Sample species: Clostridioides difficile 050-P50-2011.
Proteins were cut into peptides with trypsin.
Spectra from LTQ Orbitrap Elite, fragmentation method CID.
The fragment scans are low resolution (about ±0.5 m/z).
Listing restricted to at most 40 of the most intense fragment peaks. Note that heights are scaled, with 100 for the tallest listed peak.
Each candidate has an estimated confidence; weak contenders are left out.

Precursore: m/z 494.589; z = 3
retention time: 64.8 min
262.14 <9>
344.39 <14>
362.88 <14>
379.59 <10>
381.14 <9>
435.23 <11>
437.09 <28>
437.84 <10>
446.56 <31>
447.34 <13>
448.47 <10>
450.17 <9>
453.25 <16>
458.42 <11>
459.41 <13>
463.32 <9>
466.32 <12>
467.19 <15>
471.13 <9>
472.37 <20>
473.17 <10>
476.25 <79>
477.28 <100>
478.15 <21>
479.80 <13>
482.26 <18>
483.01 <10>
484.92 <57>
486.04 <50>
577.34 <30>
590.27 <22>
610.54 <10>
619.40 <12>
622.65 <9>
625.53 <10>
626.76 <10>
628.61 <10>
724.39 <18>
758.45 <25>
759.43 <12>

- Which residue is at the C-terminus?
  Residue: lysine (K).

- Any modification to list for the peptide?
  The answer is no.

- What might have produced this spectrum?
  IIEYAPAFSLDDK 0.99

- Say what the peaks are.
  m/z 262.14: y2
m/z 577.34: y5
m/z 724.39: y6
m/z 362.88: y6²⁺
m/z 446.56: y8²⁺
m/z 482.26: y9²⁺
m/z 628.61: y11²⁺
m/z 590.27: b5
m/z 344.39: b6²⁺
m/z 758.45: b7
m/z 453.25: b8²⁺
m/z 759.43: b7 iso1

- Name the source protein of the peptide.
  Pyruvate carboxylase (pycA, A0AAX3H520), residues 242 to 254 (not unique: other genes encoding it, 1).

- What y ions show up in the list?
  y2, y5, y6, y8, y9 and y11.